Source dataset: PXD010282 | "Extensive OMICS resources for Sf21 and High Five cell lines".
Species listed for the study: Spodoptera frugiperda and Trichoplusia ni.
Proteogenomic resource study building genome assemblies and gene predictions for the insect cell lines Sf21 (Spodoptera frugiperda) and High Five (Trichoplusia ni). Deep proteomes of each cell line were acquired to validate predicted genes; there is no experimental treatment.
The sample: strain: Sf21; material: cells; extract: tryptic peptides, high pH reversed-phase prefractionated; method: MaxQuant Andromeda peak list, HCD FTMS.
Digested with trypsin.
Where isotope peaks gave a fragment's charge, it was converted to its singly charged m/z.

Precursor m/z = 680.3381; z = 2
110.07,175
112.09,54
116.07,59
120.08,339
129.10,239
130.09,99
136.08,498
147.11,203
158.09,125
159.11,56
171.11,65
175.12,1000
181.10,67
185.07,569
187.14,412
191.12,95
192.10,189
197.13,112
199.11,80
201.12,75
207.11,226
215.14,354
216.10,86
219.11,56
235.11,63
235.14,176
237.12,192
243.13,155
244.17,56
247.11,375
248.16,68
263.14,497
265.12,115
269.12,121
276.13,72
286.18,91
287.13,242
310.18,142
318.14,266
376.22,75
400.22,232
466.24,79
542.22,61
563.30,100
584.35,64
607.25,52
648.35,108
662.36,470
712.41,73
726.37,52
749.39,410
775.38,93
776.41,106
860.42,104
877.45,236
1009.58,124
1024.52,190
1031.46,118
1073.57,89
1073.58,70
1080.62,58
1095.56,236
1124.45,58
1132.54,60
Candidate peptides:
* YTAFQSPVGYAR, 99%
PTMs: none
Intensity explained: 48%
Cleavages seen: 7 of 11
Interpreted peaks: 112.09 (R-NH3 immonium); 120.08 (F immonium); 136.08 (Y immonium); 158.09 (y1-NH3); 175.12 (y1); 191.12 (int AF-CO); 197.13 (int PV); 207.11 (int YA-CO); 216.10 (int QS); 219.11 (int AF); 235.11 (int YA); 237.12 (a2); 247.11 (b2-H2O); 265.12 (b2); 276.13 (int FQ); 318.14 (b3-H2O); 466.24 (y4); 662.36 (y6); 749.39 (y7); 860.42 (y8-NH3); 877.45 (y8); 1024.52 (y9); 1095.56 (y10)